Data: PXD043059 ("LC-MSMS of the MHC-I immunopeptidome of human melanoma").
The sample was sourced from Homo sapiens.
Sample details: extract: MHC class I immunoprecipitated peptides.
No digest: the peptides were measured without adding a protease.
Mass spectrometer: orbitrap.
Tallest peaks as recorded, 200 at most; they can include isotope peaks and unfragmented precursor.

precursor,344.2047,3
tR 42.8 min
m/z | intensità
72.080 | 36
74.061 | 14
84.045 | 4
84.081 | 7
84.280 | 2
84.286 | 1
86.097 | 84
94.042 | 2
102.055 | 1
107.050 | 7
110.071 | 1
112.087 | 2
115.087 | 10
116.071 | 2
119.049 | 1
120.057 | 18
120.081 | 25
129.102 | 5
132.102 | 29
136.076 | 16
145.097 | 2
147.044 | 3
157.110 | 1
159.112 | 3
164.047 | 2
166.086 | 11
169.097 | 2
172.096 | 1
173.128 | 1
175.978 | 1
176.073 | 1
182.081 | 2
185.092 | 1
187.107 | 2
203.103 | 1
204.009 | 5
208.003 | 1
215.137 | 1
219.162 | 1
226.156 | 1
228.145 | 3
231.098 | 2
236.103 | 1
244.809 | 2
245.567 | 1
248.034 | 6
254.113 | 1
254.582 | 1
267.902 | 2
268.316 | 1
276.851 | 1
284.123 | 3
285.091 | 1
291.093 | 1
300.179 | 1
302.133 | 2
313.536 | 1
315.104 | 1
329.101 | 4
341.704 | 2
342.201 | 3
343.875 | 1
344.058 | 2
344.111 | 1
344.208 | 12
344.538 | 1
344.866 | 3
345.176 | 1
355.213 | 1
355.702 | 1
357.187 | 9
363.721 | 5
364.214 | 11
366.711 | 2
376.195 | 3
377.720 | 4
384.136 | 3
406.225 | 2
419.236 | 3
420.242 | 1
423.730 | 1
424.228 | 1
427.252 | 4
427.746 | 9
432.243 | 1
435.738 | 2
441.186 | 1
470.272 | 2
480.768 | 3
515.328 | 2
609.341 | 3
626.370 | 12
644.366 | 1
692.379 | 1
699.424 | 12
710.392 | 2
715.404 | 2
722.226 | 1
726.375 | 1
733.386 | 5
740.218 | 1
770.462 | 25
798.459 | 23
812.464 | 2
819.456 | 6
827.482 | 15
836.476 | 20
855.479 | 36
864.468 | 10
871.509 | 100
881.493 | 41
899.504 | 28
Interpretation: RAELRTATL
Assignment confidence: 99%
Could also be: none in contention
PTMs: none; Molecular formula: C43H79N15O14; Monoisotopic mass: 1029.5931 Da; Precursor error: -0.8 ppm; Taxon: Homo sapiens; Precursor neutral mass: 1029.592 Da; Stretches of unproven order: R1-A2
Labelled peaks: {"74.06": "imm(T)", "84.05": "imm(E-H2O)", "86.10": "imm(L/I)", "102.06": "imm(E)", "112.09": "imm(R-NH3)", "132.10": "y1", "215.14": "y2-H2O", "228.15": "b2", "344.21": "parent³⁺", "344.54": "parent³⁺ iso1", "355.21": "b6-H2O²⁺", "355.70": "b6-NH3²⁺", "357.19": "b3", "364.21": "b6²⁺", "470.27": "b4", "609.34": "b5-NH3", "626.37": "b5", "710.39": "b6-NH3", "770.46": "a7", "798.46": "b7", "871.51": "a8", "881.49": "b8-H2O", "899.50": "b8"}